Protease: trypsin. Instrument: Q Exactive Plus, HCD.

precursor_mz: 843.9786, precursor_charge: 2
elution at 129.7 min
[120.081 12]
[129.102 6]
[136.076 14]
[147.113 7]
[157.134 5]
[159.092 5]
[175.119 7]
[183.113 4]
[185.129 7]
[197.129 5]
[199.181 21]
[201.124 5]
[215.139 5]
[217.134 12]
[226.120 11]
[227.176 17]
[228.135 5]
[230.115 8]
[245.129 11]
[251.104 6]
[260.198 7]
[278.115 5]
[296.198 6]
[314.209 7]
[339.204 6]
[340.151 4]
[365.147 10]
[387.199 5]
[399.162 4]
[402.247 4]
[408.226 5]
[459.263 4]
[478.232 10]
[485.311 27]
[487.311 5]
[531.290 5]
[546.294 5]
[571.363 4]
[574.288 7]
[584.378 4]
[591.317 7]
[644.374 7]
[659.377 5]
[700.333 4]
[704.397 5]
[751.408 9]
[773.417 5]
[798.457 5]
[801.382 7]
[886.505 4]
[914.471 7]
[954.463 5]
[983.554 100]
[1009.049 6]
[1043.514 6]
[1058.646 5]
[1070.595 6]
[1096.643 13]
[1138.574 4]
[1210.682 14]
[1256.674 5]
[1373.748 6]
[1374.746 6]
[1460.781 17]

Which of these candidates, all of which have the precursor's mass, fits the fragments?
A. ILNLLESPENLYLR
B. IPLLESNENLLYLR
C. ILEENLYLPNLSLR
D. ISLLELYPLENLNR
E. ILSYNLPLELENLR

The answer is E, ILSYNLPLELENLR. Series b and y, matched ions: 3 for A, 1 for B, 3 for C, 5 for D and 15 for E.

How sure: very strong
Peak annotations: 175.12 [y1 +R] | 402.25 [y3 +NL] | 531.29 [y4 +E] | 644.37 [y5 +L] | 773.42 [y6 +E] | 886.51 [y7 +L] | 983.55 [y8 +P] | 1096.64 [y9 +L] | 1210.68 [y10 +N] | 1373.75 [y11 +Y] | 1460.78 [y12 +S] | 227.18 [b2 +IL] | 314.21 [b3 +S] | 591.32 [b5 +YN] | 704.40 [b6 +L] | 296.20 [b3-H2O] | 459.26 [b4-H2O] | 574.29 [b5-NH3] | 199.18 [a2] | 183.11 [int. LS-H2O] | 201.12 [int. LS] | 228.14 [int. NL] | 251.10 [int. SY] | 278.12 [int. YN] | 365.15 [int. SYN] | 478.23 [int. LSYN] | 136.08 [immonium Y] | 1374.75 [y11 iso1]